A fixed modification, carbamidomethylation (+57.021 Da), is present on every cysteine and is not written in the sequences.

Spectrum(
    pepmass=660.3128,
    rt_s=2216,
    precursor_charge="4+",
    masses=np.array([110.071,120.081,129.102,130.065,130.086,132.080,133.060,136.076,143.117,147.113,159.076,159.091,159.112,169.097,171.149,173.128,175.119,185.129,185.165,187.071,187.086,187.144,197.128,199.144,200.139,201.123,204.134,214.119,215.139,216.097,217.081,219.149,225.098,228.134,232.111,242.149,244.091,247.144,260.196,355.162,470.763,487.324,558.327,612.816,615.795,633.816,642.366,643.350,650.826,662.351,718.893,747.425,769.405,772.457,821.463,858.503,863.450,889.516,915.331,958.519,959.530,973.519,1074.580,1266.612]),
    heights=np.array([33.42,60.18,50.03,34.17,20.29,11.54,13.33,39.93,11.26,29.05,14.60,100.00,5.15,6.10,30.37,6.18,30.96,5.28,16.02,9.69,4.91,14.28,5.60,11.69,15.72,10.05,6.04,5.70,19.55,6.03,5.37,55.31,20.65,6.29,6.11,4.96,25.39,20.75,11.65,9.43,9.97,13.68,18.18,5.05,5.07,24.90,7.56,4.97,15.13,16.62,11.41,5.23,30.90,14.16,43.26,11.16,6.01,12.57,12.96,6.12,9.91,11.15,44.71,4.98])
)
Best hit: SHCVDDNSWTLVEHHPHLGLER [fairly high]
Mods: only the fixed ones
Monoisotopic mass: 2637.2143 Da
Share of listed intensity explained: 26%
Bonds covered: 8 of 21
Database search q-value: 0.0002
Organism: Homo sapiens
Neutral mass: 2637.222 Da
Stretches of unproven order: S1-H2, C3-S8, W9-T10, E13-H14, P16-E21
Peak annotations: 110.07 = imm(H) | 159.09 = imm(W) | 175.12 = y1 | 225.10 = b2 | 470.76 = y8-H2O++ | 612.82 = y10++ | 662.35 = y11++ | 718.89 = y12++ | 821.46 = y7 | 915.33 = b8 | 958.52 = y8

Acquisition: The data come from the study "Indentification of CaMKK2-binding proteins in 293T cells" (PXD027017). Material from Homo sapiens was analysed. Conditions of this sample: strain: HEK293T; material: cells; genotype: Flag empty vector; treatment: pull-down control (Flag empty vector); extract: anti-Flag immunoprecipitate. The proteins underwent trypsin digestion. Spectra from Q Exactive, fragmentation method HCD.